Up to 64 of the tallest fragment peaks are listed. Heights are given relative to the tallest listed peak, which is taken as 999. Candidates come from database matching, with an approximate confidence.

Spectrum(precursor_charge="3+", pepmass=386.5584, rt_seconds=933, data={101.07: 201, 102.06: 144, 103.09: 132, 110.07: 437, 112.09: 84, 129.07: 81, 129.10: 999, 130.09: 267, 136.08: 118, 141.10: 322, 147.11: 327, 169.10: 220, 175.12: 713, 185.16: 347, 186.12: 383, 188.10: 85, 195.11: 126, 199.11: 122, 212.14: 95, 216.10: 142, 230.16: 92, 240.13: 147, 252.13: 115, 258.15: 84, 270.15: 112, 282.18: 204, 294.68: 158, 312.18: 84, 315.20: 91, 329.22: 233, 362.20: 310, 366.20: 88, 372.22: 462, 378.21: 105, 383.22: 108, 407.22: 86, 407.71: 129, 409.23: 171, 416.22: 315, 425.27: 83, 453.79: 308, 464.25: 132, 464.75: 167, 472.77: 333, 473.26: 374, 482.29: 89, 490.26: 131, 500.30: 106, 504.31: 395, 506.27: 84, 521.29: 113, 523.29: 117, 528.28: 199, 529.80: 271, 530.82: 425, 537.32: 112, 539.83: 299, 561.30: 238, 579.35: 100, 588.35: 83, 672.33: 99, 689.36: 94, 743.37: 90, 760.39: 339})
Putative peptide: VLK[Carbamidomethyl]AQAQSQK
Chance of being right: 90%
Next best: none in contention
Bonds covered: 8 of 9; Observed mass: 1156.653 Da
Fragment ions:
ion	m/z
y_1+	147.11
y_3+	362.20
y_4+	490.26
y_5+	561.30
y_6+	689.36
y_7+	760.39
y_8++	473.26
y_9++	529.80
y_1-H2O+	129.10
y_1-NH3+	130.09
y_2-NH3+	258.15
y_6-NH3+	672.33
y_7-NH3+	743.37
y_8-H2O++	464.25
y_8-NH3++	464.75
y_9-NH3++	521.29
a_2+	185.16
Imm-Q	101.07

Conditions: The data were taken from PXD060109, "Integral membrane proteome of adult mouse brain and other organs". The sample was sourced from Mus musculus. Membrane preparations extracted with 100 mM Na2CO3 pH 11, pellets solubilized in ComplexioLyte91, short SDS-PAGE, in-gel tryptic digestion; nanoLC C18 reversed-phase, LTQ Orbitrap XL (also Q Exactive HF-X), label-free quantification. Sample details: genotype: wild type; material: bladder; extract: integral membrane fraction (carbonate-extracted); time: adult. The peptides come from proteins digested with trypsin.